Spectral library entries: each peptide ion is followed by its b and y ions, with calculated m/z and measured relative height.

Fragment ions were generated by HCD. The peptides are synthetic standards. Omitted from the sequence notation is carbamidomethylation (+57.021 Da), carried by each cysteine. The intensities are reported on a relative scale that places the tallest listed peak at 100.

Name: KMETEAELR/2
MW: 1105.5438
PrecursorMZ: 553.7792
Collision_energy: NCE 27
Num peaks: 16
175.119 9 y1
260.143 15 b2
288.203 53 y2
389.185 12 b3
417.246 3 y3
488.283 17 y4
489.732 3 y8^2+
490.233 5 b4
617.325 13 y5
619.276 5 b5
690.313 2 b6
718.373 38 y6
819.355 22 b7
847.416 89 y7
932.439 4 b8
978.456 100 y8

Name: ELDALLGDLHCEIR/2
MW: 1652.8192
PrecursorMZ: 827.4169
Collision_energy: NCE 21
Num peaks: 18
175.119 1 y1
288.203 1 y2
429.198 1 b4
542.282 1 b5
556.779 1 y9^2+
577.276 1 y4
648.840 1 y11^2+
655.366 1 b6
706.354 1 y12^2+
714.335 1 y5
762.896 1 y13^2+
827.415 100 b8
827.419 100 y6
942.446 1 y7
999.468 3 y8
1112.552 1 y9
1225.636 1 y10
1479.715 1 b13

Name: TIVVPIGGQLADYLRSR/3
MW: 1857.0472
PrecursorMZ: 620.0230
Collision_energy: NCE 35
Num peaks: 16
175.119 11 y1
215.139 46 b2
262.151 1 y2
314.207 29 b3
347.703 2 y5^2+
413.276 3 b4
497.277 2 y8^2+
561.307 3 y9^2+
589.817 2 y10^2+
618.328 13 y11^2+
674.870 8 y12^2+
694.399 11 y5
723.397 100 y13^2+
772.931 21 y14^2+
822.465 35 y15^2+
880.464 3 y7

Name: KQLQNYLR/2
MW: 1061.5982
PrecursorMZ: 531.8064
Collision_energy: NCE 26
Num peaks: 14
175.119 15 y1
257.161 8 b2
288.203 5 y2
370.245 7 b3
451.266 6 y3
467.759 12 y7^2+
498.303 1 b4
565.309 16 y4
612.346 1 b5
693.368 27 y5
775.410 1 b6
806.452 100 y6
888.494 8 b7
934.510 90 y7

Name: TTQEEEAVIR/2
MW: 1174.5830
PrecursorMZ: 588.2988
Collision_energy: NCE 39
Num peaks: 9
175.119 100 y1
203.103 8 b2
288.203 18 y2
387.271 13 y3
458.309 28 y4
587.351 22 y5
716.394 36 y6
845.436 42 y7
973.495 25 y8

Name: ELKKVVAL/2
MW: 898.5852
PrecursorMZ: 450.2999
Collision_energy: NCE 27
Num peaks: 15
132.102 65 y1
203.139 100 y2
243.134 12 b2
302.207 6 y3
329.237 8 y6^2+
349.234 2 b6^2+
384.753 26 b7^2+
385.779 45 y7^2+
499.324 5 b4
529.371 22 y5
598.392 13 b5
657.466 50 y6
697.461 33 b6
768.498 25 b7
770.550 3 y7

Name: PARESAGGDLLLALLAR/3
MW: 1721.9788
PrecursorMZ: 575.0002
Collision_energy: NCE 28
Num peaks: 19
169.097 4 b2
175.119 8 y1
246.156 12 y2
328.726 8 y6^2+
359.240 19 y3
421.194 57 b9^2+
472.324 42 y4
477.736 65 b10^2+
534.278 41 b11^2+
543.361 94 y5
590.820 16 b12^2+
612.310 3 b6
626.338 14 b13^2+
656.445 100 y6
769.529 27 y7
813.470 4 y16^2+
841.380 34 b9
954.464 44 b10
1067.548 23 b11

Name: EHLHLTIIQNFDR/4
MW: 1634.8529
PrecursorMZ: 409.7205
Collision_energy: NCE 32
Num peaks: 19
175.119 100 y1
219.111 8 y3^2+
267.109 10 b2
290.146 68 y2
315.672 8 b5^2+
366.195 41 b6^2+
380.193 7 b3
422.737 14 b7^2+
437.214 48 y3
479.279 5 b8^2+
517.252 21 b4
551.257 56 y4
630.336 24 b5
679.316 5 y5
685.383 3 y11^2+
731.378 47 b12^2+
731.383 47 b6
844.468 26 b7
957.552 6 b8